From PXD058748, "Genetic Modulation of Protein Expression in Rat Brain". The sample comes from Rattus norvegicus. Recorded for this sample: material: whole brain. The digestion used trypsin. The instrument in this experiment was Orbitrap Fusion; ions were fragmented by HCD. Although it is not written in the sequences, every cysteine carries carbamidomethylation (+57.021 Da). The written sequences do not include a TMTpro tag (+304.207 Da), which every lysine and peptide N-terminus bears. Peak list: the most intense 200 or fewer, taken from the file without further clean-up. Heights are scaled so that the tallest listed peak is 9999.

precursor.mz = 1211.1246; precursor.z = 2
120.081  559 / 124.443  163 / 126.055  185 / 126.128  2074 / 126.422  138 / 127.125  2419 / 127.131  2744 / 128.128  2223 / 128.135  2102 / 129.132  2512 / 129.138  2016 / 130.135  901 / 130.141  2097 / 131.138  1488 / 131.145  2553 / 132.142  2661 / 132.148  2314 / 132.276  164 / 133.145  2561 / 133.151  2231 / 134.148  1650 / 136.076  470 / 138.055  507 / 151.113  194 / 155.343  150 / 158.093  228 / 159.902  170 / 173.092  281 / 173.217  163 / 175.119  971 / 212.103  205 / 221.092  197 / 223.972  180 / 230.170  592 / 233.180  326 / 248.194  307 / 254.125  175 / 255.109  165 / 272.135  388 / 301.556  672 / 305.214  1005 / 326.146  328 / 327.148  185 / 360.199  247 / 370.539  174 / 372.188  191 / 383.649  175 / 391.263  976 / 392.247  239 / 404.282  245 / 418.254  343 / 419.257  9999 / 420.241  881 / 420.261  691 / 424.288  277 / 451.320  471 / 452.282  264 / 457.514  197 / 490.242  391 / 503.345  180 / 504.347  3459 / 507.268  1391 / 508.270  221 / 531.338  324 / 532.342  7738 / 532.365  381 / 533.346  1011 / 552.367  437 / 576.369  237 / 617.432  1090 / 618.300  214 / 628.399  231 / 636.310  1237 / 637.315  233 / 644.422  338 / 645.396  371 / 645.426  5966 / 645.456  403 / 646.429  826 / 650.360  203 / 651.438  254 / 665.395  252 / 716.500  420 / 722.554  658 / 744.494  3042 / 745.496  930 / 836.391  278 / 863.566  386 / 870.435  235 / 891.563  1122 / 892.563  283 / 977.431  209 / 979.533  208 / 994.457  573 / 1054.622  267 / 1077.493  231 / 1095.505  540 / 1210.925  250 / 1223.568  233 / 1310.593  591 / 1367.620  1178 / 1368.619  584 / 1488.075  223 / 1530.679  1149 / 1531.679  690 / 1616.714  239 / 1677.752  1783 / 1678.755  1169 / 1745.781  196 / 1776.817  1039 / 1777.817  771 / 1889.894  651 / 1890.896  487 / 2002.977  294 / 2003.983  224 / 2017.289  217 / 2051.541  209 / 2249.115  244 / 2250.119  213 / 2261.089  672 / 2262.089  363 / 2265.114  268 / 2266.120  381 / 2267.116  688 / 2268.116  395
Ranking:
#1 NIIVFYGSQTGTAEEFANR [99%]
PTMs: only the fixed ones
Calculated monoisotopic mass: 2420.2297 Da
Precursor error: +2.1 ppm
Share of listed intensity explained: 84%
Bond coverage: 15 of 18
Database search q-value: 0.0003
Source protein: NADPH--cytochrome P450 reductase (Por, P00388)
Location: 79-97
Taxon: Rattus norvegicus
Observed mass: 2420.235 Da
What each peak is: 120.081: imm F; 126.128: tag reporter; 127.125: tag reporter; 127.131: tag reporter; 128.128: tag reporter; 128.135: tag reporter; 129.132: tag reporter; 129.138: tag reporter; 130.135: tag reporter; 130.141: tag reporter; 131.138: tag reporter; 131.145: tag reporter; 132.142: tag reporter; 132.148: tag reporter; 133.145: tag reporter; 133.151: tag reporter; 134.148: tag reporter; 136.076: imm Y; 158.093: y1-NH3; 173.092: int(TA); 175.119: y1; 221.092: int(YG); 272.135: y2-NH3; 305.214: intact tag; 360.199: y3; 391.263: a1; 419.257: b1; 420.261: b1 M+1; 490.242: y4-NH3; 504.347: a2; 507.268: y4; 508.270: y4 M+1; 532.342: b2; 533.346: b2 M+1; 617.432: a3; 618.300: y5-H2O; 628.399: b3-NH3; 636.310: y5; 637.315: y5 M+1; 645.426: b3; 646.429: b3 M+1; 716.500: a4; 744.494: b4; 745.496: b4 M+1; 836.391: y7; 863.566: a5; 891.563: b5; 892.563: b5 M+1; 977.431: y9-NH3; 994.457: y9; 1054.622: b6; 1077.493: y10-H2O; 1095.505: y10; 1223.568: y11; 1310.593: y12; 1367.620: y13; 1368.619: y13 M+1; 1530.679: y14; 1531.679: y14 M+1; 1677.752: y15; 1678.755: y15 M+1; 1776.817: y16; 1777.817: y16 M+1; 1889.894: y17; 1890.896: y17 M+1; 2002.977: y18; 2003.983: y18 M+1